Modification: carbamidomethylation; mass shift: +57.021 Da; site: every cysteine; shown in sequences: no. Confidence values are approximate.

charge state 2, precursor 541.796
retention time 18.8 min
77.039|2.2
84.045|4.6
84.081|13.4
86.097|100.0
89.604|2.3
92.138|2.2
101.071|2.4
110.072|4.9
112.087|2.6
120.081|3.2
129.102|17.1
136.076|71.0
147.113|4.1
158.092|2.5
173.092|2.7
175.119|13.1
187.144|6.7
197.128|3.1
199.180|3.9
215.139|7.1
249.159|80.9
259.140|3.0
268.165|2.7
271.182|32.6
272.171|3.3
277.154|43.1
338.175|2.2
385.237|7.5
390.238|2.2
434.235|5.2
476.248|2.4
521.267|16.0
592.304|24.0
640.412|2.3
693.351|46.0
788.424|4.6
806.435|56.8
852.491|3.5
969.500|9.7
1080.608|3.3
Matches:
  IYLTASSATR [99%]
Formula: C47H79N13O16 | Bonds covered: 7 of 9 | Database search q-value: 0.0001 | Organism: Roseburia intestinalis | Observed mass: 1081.577 Da | Order not fixed by the main ion series: S7-T9
Ions assigned: y_1 = 175.119; y_4 = 434.235; y_5 = 521.267; y_6 = 592.304; y_7 = 693.351; y_8 = 806.435; y_9 = 969.500; b_2 = 277.154; b_3 = 390.238; y_1-17 = 158.092; y_7-18^2 = 338.175; y_8-18 = 788.424; y_9-18^2 = 476.248; a_2 = 249.159; int. TA = 173.092; int. LT-28 = 187.144; int. LT-18 = 197.128; int. LT = 215.139; immonium L/I = 86.097; immonium R-17 = 112.087; immonium Y = 136.076

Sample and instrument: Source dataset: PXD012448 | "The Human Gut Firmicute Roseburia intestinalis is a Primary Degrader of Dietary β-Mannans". Sampled organism(s): Roseburia intestinalis L1-82. Experimental condition: strain: L1-82; genome: PRJNA30005; medium: YCFA with 0.5% glucose; time: mid-exponential phase. Proteins were digested with trypsin. Instrument used: Q Exactive. Fragmentation used: HCD.